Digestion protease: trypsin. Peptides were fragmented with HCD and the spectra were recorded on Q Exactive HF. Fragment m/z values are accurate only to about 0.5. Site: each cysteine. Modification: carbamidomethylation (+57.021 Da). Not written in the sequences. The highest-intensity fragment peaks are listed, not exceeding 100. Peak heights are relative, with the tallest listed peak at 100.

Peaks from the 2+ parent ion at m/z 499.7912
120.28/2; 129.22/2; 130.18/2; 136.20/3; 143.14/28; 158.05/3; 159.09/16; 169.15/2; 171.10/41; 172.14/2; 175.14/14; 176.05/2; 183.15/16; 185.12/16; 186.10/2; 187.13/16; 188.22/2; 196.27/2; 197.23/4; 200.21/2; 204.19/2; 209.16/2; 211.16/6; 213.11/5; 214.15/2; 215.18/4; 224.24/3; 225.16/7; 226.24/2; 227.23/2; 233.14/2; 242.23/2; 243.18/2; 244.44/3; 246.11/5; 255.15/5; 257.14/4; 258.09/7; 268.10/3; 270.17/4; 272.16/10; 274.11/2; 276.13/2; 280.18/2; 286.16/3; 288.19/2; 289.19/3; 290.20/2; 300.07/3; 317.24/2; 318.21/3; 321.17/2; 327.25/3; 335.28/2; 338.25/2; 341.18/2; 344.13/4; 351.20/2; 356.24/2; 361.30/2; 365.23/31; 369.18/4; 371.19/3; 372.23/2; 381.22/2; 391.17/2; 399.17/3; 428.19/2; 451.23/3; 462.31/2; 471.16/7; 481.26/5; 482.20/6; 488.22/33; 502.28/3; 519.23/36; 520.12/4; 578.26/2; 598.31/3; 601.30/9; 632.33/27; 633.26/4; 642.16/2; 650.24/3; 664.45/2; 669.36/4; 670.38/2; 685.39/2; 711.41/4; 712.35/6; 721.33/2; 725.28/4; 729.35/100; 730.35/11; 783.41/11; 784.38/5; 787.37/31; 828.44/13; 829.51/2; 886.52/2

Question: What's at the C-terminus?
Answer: Arginine, written R.

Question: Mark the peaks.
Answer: {"729.35": "y_6", "171.10": "b_2", "519.23": "y_4", "365.23": "y_6²⁺", "143.14": "a_2", "632.33": "y_5", "159.09": "immonium W", "175.14": "y_1", "828.44": "y_7", "730.35": "y_6 isotope", "712.35": "y_6-NH3", "711.41": "y_6-H2O", "633.26": "y_5 isotope", "344.13": "y_2-NH3", "270.17": "b_3", "520.12": "y_4 isotope", "158.05": "y_1-NH3", "829.51": "y_7 isotope", "361.30": "y_2", "242.23": "a_3"}

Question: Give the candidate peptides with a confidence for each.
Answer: AVVPLGTWR
Probability: 99%

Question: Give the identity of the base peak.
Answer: It is y_6 at m/z 729.35: the last 6 residues (PLGTWR), charge 1+.